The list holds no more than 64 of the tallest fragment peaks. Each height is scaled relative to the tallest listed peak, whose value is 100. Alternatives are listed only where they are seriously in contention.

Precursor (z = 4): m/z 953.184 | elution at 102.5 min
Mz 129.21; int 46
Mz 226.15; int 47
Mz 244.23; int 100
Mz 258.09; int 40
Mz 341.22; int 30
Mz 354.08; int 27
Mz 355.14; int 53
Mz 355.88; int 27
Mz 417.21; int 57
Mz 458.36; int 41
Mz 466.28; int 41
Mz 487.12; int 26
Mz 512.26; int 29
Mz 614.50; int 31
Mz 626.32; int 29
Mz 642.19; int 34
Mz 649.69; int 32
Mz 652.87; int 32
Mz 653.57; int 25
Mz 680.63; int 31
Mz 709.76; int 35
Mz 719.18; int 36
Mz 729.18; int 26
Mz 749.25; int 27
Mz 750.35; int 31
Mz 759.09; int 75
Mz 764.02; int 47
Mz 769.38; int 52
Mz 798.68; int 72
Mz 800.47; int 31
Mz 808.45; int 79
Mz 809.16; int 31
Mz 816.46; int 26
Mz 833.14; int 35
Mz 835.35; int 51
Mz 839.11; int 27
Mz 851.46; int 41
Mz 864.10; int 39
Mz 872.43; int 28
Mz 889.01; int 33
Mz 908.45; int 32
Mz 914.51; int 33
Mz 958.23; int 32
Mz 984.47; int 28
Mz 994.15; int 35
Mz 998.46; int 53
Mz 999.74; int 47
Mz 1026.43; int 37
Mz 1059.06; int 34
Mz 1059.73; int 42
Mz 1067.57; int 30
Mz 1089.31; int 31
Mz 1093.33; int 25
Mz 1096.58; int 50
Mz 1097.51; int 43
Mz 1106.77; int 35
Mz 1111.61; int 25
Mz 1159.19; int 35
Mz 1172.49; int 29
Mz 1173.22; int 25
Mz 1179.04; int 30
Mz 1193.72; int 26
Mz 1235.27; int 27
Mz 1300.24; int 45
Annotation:
mz,ion
244.23,y2
1096.58,y9
512.26,b4
816.46,b6
466.28,b7++
808.45,b13++
872.43,b14++
1172.49,b19++
226.15,y2-H2O
769.38,y7-H3PO4
998.46,y9-H3PO4
1111.61,y10-H3PO4
417.21,b7-H3PO4++
652.87,b11-H3PO4++
129.21,a1 or y1-H2O
1097.51,y9 M+1
First choice: RIIEHS(ph)DVENENVKDNEELQEIDNVS(ph)LDEPK
Certainty: fairly confident
Could also be: none in contention
Chemical formula: C152H247N43O67P2 | Calculated mass: 3808.6718 Da | Explained intensity: 30% | Protein: Ubiquitin carboxyl-terminal hydrolase 1 (UBP1, P25037) | Measured neutral mass: 3808.707 Da

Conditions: The sample is from Saccharomyces cerevisiae. The digest was prepared with trypsin. Tandem mass spectra were obtained on Orbitrap Fusion Lumos. Expect fragment mass errors of up to 0.5 m/z.